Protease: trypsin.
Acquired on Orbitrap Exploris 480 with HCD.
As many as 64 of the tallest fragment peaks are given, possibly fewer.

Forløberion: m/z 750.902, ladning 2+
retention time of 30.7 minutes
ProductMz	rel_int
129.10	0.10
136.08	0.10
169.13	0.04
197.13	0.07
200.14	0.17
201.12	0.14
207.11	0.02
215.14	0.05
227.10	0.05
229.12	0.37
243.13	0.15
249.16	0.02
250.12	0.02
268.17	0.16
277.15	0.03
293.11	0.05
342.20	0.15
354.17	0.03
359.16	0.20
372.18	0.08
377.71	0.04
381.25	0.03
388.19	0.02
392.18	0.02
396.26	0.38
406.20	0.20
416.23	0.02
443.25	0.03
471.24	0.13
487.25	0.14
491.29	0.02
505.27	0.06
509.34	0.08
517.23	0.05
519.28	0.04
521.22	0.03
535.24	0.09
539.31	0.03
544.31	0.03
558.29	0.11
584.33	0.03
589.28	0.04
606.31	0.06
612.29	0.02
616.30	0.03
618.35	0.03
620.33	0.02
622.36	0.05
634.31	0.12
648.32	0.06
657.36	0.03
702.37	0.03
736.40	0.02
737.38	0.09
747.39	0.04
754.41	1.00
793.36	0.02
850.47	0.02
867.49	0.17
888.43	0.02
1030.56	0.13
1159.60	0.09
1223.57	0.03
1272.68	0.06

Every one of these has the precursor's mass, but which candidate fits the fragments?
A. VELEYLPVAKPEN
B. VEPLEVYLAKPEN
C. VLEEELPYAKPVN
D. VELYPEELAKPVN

A (VELEYLPVAKPEN). How many b and y ions does each candidate match? 15 for A, 5 for B, 4 for C and 5 for D.

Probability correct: 99%
Annotation: 136.08 -> immonium Y; 169.13 -> PV-CO internal; 197.13 -> PV internal; 200.14 -> AK internal; 201.12 -> a2; 215.14 -> EL-CO internal; 227.10 -> PE internal; 229.12 -> b2; 243.13 -> EL internal; 249.16 -> YL-CO internal; 268.17 -> PVA internal; 277.15 -> YL internal; 293.11 -> EY internal; 342.20 -> b3; 354.17 -> ELE-H2O internal; 359.16 -> y3; 372.18 -> ELE internal; 377.71 -> y7++; 381.25 -> LPVA internal; 388.19 -> LEY-H2O internal; 396.26 -> PVAK internal; 406.20 -> LEY internal; 443.25 -> a4; 471.24 -> b4; 487.25 -> y4; 519.28 -> LEYL internal; 535.24 -> ELEY internal; 558.29 -> y5; 606.31 -> a5; 616.30 -> b5-H2O; 622.36 -> PVAKPE internal; 634.31 -> b5; 657.36 -> y6; 736.40 -> y7-H2O; 737.38 -> y7-NH3; 747.39 -> b6; 754.41 -> y7; 850.47 -> y8-NH3; 867.49 -> y8; 1030.56 -> y9; 1159.60 -> y10; 1272.68 -> y11